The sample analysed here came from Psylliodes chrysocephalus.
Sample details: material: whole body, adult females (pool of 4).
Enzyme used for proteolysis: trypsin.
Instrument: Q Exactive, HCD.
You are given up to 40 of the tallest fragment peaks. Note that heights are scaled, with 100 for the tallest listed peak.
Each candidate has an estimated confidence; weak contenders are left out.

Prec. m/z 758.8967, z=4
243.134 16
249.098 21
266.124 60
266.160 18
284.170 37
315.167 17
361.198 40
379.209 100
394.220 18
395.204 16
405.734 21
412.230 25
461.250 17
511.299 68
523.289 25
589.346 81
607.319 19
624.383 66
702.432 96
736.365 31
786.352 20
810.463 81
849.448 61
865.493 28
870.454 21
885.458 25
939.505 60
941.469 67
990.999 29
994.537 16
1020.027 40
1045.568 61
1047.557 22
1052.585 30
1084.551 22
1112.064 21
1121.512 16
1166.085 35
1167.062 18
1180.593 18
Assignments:
284.170 y2 +HK
412.230 y3 +Q
511.299 y4 +V
624.383 y5 +L
810.463 y6 +W
405.734 y6^2+
939.505 y7 +E
1052.585 y8 +L
870.454 y14^2+
1020.027 y17^2+ +GEL
1084.551 y18^2+ +E
1166.085 y19^2+ +Y
885.458 y22^3+ +PII
266.124 b2 +HQ
379.209 b3 +I
589.346 b5 +PI
702.432 b6 +I
865.493 b7 +Y
994.537 b8 +E
1180.593 b10 +GE
941.469 b16^2+
990.999 b17^2+ +V
1112.064 b19^2+ +LE
266.160 y2-H2O
394.220 y3-H2O
395.204 y3-NH3
249.098 b2-NH3
361.198 b3-H2O
243.134 int. EL
Rank 1: HQIPIIYEGELTKEDDVLEWLVQHK
Confidence: 99%
Mods: none
Formula: C139H214N34O42
Theoretical neutral mass: 3031.5655 Da
Error: -2.6 ppm
Taxon: Psylliodes chrysocephalus
Neutral mass: 3031.558 Da
Probable co-eluting peptide: SNLEDQVVQTNPVLEAFGNAK, 3+, precursor 758.39. Ions: b3 315.167, y6 607.319, y7 736.365, y8 849.448, y10 1045.568